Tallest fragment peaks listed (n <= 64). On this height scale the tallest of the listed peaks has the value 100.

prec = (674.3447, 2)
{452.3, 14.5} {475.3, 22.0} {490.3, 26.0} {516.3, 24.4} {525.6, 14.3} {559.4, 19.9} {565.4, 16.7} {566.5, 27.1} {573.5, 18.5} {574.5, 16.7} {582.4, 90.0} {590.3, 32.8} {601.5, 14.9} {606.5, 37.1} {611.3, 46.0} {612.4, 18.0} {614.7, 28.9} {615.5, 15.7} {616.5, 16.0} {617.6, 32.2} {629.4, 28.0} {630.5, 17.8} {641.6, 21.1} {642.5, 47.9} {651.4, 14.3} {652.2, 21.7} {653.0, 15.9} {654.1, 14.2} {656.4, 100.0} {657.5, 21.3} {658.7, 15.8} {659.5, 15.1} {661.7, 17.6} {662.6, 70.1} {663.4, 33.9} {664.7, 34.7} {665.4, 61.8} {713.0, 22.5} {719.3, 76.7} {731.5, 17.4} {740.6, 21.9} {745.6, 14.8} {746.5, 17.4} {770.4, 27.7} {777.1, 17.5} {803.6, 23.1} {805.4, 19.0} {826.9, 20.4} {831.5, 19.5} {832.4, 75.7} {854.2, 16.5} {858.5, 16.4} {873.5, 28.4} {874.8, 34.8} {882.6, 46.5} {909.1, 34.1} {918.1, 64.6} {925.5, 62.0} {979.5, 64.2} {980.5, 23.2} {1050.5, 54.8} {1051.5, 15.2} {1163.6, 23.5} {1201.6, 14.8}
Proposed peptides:
1. IALAM[+15.9949]IEDAEQK - 0.99
Precursor error: -0.2 ppm
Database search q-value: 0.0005
Measured neutral mass: 1346.675 Da
Order not fixed by the main ion series: I1-A2, A9-Q11
Interpreted peaks: y4+ (475.3) | y8++ (490.3) | b5+ (516.3) | y10++ (582.4) | y5+ (590.3) | b6+ (629.4) | p-H2O++ (665.4) | y6+ (719.3) | y7+ (832.4) | b8+ (873.5) | y8+ (979.5) | y8+ 13C (980.5) | y9+ (1050.5) | y9+ 13C (1051.5) | y10+ (1163.6) | b11+ (1201.6)

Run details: Protease for the digest: trypsin. The instrument in this experiment was LTQ Orbitrap Velos; ions were fragmented by CID. MS2 resolution: low (0.5 m/z tolerance).